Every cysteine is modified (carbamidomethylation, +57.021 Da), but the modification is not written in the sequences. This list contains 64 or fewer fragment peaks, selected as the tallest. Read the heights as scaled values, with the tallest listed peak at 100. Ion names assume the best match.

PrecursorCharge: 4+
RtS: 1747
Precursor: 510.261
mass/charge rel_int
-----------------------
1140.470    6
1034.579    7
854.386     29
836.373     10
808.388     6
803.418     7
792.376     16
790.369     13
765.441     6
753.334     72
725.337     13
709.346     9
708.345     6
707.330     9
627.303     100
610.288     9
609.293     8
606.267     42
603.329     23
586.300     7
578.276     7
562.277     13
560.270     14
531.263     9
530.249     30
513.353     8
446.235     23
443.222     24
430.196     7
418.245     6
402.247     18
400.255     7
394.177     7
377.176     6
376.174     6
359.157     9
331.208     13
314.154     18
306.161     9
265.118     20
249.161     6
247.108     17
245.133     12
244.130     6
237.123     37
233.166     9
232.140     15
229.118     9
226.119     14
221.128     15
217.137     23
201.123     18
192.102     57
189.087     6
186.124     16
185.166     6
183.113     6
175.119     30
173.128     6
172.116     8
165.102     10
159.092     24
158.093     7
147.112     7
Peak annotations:
175.119 → y1 +R
513.353 → y4 +KPL
765.441 → y6 +HD
1034.579 → y9 +PTA
245.133 → b2 +MI
376.174 → b3 +M
158.093 → y1-17
217.137 → a2
Candidate: MIMIQDSNAPTAHDKPLR [90%]
Mods: none | Formula: C86H144N26O27S2 | Backbone bonds with an ion: 6 of 17 | Source protein: K Homology domain-containing protein (RRG08_016383, A0AAE1E932) | Residues the ladder does not order: M1-I2, I4-A9, P10-A12, H13-D14, K15-L17

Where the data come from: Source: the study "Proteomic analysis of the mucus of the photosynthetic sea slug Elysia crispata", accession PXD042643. Source organism: Elysia crispata. Conditions of this sample: material: mucus; time: adult. The sample was digested using trypsin. How were the spectra acquired? On Q Exactive, using HCD.